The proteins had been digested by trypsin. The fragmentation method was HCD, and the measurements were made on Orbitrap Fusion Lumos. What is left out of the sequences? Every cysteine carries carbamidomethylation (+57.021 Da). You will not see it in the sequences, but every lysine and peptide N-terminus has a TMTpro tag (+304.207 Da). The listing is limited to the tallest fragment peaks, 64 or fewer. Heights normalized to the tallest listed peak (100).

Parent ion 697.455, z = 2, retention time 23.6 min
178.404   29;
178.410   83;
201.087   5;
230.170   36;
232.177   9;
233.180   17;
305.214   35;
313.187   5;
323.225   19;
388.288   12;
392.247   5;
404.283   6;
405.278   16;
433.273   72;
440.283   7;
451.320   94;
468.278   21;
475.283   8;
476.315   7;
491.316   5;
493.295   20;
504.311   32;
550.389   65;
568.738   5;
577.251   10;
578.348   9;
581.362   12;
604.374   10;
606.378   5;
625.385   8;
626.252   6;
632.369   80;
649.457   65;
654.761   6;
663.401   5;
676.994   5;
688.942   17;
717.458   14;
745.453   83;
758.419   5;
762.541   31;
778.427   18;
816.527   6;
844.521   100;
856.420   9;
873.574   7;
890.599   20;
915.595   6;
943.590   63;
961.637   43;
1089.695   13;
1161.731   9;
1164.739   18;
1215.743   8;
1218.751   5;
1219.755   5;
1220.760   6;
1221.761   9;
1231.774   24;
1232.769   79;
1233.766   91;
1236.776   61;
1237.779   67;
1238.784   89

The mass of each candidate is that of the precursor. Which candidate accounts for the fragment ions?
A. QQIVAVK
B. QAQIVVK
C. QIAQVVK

B fits best. Looking at matched b and y ions, we get 6 for A, 12 for B and 8 for C.

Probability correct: 99%
Ion assignments: intact tag (305.214), int AQI (313.187), a1 (405.278), b1 (433.273), y1 (451.320), a2 (476.315), b2 (504.311), y2 (550.389), a3 (604.374), b3 (632.369), y3 (649.457), p-NH3^2 (688.942), a4 (717.458), b4 (745.453), y4 (762.541), a5 (816.527), b5 (844.521), y5-NH3 (873.574), y5 (890.599), a6 (915.595), b6 (943.590), y6 (961.637)